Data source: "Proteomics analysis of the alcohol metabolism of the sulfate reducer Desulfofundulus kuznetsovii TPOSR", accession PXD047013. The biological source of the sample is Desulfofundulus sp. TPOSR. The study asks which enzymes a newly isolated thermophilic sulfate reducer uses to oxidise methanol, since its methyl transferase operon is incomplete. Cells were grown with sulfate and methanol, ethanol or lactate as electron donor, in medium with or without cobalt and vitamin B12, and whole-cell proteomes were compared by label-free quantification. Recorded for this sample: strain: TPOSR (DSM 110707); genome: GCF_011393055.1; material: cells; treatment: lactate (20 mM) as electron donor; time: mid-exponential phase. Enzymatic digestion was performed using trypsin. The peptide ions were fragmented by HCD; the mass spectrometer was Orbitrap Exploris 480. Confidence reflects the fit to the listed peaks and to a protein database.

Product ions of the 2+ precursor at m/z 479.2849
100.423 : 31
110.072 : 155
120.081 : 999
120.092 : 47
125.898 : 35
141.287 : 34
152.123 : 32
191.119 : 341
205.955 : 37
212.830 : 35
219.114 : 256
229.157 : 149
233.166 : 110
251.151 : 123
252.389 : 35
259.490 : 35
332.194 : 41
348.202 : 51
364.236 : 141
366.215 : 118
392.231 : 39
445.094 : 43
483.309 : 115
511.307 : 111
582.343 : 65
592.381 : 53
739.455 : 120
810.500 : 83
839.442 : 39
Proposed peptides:
* FAFIIHPL, 99%
Theoretical neutral mass: 956.5484 Da; Mass error: +7.2 ppm; Explained intensity: 76%; Bond coverage: 5 of 7; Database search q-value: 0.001; Measured neutral mass: 956.555 Da; Peptide ends: one end was not made by the enzyme; Residues whose order the peaks leave open: P7-L8
Ion assignments: 110.07 (immonium H), 120.08 (immonium F), 191.12 (a2), 219.11 (b2), 229.16 (y2), 251.15 (int(IH)), 364.24 (int(IIH)), 366.22 (y3), 511.31 (int(FIIH)), 592.38 (y5), 739.46 (y6), 810.50 (y7)